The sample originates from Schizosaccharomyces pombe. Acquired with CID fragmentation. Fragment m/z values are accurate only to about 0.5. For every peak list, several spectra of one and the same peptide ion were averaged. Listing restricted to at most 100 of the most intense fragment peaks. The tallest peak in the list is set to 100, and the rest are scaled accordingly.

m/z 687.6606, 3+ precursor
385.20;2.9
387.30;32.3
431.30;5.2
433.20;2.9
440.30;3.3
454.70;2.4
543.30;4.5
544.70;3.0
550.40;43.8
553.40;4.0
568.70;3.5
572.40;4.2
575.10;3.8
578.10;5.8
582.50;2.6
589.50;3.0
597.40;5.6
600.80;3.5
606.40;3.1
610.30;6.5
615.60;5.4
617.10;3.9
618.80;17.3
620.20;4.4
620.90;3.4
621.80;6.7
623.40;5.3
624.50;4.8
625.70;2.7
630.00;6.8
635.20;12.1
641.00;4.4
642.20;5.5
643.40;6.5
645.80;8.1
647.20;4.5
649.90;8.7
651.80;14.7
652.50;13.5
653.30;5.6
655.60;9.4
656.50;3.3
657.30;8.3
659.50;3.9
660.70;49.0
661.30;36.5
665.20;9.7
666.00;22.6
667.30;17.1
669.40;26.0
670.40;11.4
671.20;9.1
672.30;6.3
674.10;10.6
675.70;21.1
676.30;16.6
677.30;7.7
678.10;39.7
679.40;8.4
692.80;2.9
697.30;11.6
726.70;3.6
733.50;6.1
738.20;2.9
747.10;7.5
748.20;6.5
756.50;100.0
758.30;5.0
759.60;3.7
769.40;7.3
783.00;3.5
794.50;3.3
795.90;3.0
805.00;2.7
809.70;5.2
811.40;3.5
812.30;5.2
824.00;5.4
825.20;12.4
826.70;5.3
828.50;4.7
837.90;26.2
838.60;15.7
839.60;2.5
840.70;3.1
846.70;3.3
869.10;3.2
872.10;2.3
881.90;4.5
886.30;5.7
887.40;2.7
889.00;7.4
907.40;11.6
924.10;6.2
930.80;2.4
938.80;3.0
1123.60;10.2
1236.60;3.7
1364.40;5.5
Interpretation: Q(-17.03)VHNSGSTITDLQFYPDR 99%
Modifications: cyclisation to pyroglutamate on Q1
Theoretical neutral mass: 2059.9599 Da
Matched intensity: 31%
Organism: Schizosaccharomyces pombe
Fragment annotation:
| m/z | ion |
|---|---|
| 387.30 | y3 |
| 550.40 | y4 |
| 697.30 | y5 |
| 825.20 | y6 |
| 606.40 | b6 |
| 794.50 | b8 |
| 907.40 | b9 |
| 1123.60 | b11 |
| 1236.60 | b12 |
| 618.80 | b12++ |
| 756.50 | b14++ |
| 837.90 | b15++ |
| 679.40 | y5-H2O |
| 674.10 | b13-H2O++ |